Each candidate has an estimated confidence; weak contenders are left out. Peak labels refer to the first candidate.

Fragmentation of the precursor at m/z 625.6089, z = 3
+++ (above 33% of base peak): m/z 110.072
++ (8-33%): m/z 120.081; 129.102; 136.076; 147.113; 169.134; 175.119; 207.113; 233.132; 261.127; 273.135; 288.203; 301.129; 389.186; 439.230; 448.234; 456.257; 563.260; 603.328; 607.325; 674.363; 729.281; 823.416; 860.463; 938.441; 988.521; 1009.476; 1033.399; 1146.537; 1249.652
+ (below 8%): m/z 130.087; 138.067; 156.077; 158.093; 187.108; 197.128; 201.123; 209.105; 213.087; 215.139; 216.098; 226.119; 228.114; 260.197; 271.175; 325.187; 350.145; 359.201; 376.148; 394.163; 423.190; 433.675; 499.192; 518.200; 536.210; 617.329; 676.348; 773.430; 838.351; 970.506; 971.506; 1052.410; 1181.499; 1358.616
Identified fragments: 175.119 [y1] | 288.203 [y2] | 448.234 [y3] | 563.260 [y4] | 676.348 [y5] | 823.416 [y6] | 938.441 [y7] | 1009.476 [y8] | 1146.537 [y9] | 1358.616 [y11] | 301.129 [b2] | 729.281 [b6] | 433.675 [b7^2] | 1052.410 [b9] | 158.093 [y1-17] | 271.175 [y2-17] | 499.192 [b4-18] | 273.135 [a2] | 209.105 [internal HA] | 213.087 [internal DP] | 350.145 [internal PDH] | 536.210 [internal PDHAD] | 110.072 [Imm-H] | 120.081 [Imm-F] | 136.076 [Imm-Y]
Top candidate: HYTDPDHADFLN[Deamidated]C[Carbamidomethyl]IR (99%)
Formula: C81H115N23O27S
Mass error: -0.3 ppm
Bond coverage: 11 of 14
Observed mass: 1873.805 Da

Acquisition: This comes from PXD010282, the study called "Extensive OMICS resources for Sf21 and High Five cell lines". Species in the dataset: Spodoptera frugiperda and Trichoplusia ni. The digestion used trypsin. These are deconvoluted peaks, so an ion of higher charge, the precursor included, can appear at its 1+ m/z.